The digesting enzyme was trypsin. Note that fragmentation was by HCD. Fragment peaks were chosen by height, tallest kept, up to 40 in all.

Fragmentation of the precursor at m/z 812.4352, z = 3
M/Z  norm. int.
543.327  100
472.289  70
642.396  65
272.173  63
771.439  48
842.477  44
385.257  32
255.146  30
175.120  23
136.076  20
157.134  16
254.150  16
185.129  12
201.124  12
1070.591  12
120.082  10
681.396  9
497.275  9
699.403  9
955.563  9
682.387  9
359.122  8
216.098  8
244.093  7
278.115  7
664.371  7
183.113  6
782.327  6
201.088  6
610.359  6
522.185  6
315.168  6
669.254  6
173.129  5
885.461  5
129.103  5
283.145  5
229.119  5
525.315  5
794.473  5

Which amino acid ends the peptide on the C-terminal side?
Arginine, written R.

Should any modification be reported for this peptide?
No modification to report.

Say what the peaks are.
543.327 → y5
472.289 → y4
642.396 → y6
272.173 → y2
771.439 → y7
842.477 → y8
385.257 → y3
255.146 → y2-NH3
175.120 → y1
136.076 → imm. Y
157.134 → a2
254.150 → b3-H2O
185.129 → b2
201.124 → int. LS
1070.591 → y10
120.082 → imm. F
681.396 → b7-H2O
699.403 → b7
955.563 → y9
359.122 → int. NED
216.098 → int. TN
244.093 → int. NE
278.115 → int. YN
183.113 → int. LS-H2O
201.088 → int. AE
522.185 → int. YNED
315.168 → int. TNV
173.129 → int. LS-CO
229.119 → int. DL
525.315 → y5-H2O
794.473 → b8-H2O

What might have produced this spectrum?
ALSITNVLFYNEDLAEVASLPR
Posterior probability: 99%

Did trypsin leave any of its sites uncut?
No.